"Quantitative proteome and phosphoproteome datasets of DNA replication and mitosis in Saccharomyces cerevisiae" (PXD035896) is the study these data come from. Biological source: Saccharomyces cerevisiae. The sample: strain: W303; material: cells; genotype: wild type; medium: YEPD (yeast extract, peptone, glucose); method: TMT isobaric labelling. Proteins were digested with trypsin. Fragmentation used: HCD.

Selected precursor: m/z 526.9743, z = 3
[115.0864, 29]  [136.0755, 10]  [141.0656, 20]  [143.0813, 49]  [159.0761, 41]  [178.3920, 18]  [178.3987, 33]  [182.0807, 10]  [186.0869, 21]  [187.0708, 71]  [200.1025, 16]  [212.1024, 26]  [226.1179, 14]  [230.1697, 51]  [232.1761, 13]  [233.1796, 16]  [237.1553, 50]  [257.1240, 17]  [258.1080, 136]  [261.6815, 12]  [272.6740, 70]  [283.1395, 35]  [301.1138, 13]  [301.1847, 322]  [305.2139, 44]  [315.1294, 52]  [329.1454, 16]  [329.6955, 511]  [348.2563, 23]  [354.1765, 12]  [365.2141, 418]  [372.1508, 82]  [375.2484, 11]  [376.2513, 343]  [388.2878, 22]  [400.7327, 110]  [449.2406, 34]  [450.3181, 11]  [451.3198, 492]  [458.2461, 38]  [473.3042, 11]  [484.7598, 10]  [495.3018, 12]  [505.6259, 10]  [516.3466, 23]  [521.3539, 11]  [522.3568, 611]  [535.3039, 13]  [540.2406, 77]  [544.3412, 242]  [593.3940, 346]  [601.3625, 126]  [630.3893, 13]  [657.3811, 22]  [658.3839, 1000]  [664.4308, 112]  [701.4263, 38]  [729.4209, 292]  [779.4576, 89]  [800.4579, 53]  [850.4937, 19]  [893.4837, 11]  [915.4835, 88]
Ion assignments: 451.3198 y1 +K[TMTpro] | 522.3568 y2 +A | 261.6815 y2²⁺ | 593.3940 y3 +A | 664.4308 y4 +A | 779.4576 y5 +D | 850.4937 y6 +A | 376.2513 b1 +[TMTpro]-A | 473.3042 b2 +P | 544.3412 b3 +A | 601.3625 b4 +G | 658.3839 b5 +G | 729.4209 b6 +A | 800.4579 b7 +A | 915.4835 b8 +D | 348.2563 a1 | 516.3466 a3 | 630.3893 a5 | 701.4263 a6 | 115.0864 internal-AA-CO | 143.0813 internal-AA | 159.0761 internal-AD-CO | 186.0869 internal-AGG | 187.0708 internal-AD | 200.1025 internal-GAA | 226.1179 internal-PAG | 257.1240 internal-AGGA | 258.1080 internal-AAD | 283.1395 internal-PAGG | 315.1294 internal-GAAD | 329.1454 internal-AADA | 354.1765 internal-PAGGA | 305.2139 tag ion
Plausible peptides: {"[TMTpro]-APAGGAADAAAK[TMTpro]": "very strong"}
PTMs: a TMTpro tag on the N-terminus and a TMTpro tag on K12; Chemical formula: C56[13C]14H117N15[15N]4O21; Theoretical neutral mass: 1577.9023 Da; Precursor error: -0.7 ppm; Share of listed intensity explained: 69%; Bond coverage: 11 of 11; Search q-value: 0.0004; Species: Saccharomyces cerevisiae; Order taken from the database: none